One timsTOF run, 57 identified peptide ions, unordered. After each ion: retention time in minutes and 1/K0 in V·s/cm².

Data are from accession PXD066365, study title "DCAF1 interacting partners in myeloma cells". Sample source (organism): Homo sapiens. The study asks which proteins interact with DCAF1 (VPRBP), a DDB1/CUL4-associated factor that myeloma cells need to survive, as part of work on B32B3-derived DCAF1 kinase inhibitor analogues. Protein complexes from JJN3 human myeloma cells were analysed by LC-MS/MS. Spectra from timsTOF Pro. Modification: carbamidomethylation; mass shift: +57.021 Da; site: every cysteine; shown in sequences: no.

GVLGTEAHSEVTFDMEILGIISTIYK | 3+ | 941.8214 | 118.8 min | 1.170
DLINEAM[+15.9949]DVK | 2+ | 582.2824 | 64.4 min | 0.900
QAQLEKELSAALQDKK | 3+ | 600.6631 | 66.3 min | 0.869
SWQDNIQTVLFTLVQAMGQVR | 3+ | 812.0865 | 119.1 min | 1.045
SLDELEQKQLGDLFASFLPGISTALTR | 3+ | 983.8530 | 117.5 min | 1.036
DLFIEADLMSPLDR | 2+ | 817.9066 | 108.0 min | 1.045
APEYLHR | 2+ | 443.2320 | 15.0 min | 0.778
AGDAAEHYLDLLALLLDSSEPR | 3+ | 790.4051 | 116.7 min | 1.033
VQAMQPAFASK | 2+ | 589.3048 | 48.5 min | 0.889
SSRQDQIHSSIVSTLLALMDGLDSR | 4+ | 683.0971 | 114.7 min | 0.954
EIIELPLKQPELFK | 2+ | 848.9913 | 94.6 min | 1.086
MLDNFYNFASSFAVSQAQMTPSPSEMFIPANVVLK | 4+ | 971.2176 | 116.8 min | 1.110
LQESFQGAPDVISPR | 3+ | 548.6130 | 73.5 min | 0.816
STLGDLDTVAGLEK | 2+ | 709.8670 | 83.5 min | 0.970
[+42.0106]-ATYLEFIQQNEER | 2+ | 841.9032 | 104.3 min | 1.124
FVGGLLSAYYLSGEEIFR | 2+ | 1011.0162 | 111.2 min | 1.192
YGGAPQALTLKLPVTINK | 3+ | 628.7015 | 88.4 min | 0.839
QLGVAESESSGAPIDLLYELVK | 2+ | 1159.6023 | 113.2 min | 1.295
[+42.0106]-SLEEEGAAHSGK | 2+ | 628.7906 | 38.1 min | 0.918
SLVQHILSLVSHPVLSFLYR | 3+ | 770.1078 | 115.5 min | 0.951
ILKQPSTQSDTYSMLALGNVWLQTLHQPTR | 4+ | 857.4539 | 105.4 min | 1.004
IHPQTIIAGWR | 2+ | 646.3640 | 66.6 min | 0.925
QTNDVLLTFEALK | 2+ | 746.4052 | 98.2 min | 1.007
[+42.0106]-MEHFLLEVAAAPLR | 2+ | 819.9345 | 112.5 min | 1.079
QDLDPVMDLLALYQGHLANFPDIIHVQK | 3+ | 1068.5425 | 116.0 min | 1.101
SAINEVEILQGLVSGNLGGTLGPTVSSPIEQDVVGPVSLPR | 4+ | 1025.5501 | 117.1 min | 1.207
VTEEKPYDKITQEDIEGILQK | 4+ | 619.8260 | 83.3 min | 0.844
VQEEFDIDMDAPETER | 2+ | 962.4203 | 81.0 min | 1.106
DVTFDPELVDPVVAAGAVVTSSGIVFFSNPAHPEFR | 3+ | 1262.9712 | 118.8 min | 1.432
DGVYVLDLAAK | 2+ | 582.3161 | 87.0 min | 0.890
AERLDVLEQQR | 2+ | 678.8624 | 73.5 min | 0.972
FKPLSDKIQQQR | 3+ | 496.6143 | 39.0 min | 0.766
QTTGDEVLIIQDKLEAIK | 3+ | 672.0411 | 92.5 min | 0.970
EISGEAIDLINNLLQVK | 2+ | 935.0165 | 113.8 min | 1.153
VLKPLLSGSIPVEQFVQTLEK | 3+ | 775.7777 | 107.6 min | 0.938
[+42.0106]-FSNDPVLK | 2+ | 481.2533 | 54.1 min | 0.870
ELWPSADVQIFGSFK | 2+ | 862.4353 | 106.3 min | 1.088
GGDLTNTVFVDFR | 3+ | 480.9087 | 71.5 min | 0.769
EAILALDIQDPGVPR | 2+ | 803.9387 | 93.9 min | 1.033
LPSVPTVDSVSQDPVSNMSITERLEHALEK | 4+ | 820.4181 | 99.9 min | 1.002
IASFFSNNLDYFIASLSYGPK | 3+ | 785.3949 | 116.5 min | 1.002
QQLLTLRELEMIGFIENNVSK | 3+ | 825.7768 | 108.5 min | 0.942
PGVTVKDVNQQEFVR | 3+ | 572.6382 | 57.5 min | 0.815
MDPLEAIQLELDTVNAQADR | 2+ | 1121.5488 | 113.6 min | 1.220
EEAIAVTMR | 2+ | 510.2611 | 51.2 min | 0.825
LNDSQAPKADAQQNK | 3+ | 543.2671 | 12.5 min | 0.775
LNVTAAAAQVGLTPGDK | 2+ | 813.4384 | 78.4 min | 1.043
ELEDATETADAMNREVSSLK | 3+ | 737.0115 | 82.6 min | 0.968
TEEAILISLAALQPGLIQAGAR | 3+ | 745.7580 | 110.8 min | 1.015
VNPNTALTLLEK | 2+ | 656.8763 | 82.4 min | 0.927
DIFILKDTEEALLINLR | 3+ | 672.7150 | 112.2 min | 0.938
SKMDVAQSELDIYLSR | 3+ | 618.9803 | 84.6 min | 0.837
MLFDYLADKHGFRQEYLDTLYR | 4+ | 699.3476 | 96.5 min | 0.904
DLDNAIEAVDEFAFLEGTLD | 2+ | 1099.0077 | 119.2 min | 1.188
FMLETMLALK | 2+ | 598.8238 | 100.7 min | 0.916
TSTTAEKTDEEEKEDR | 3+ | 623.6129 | 11.2 min | 0.861
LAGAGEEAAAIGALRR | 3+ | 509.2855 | 64.9 min | 0.836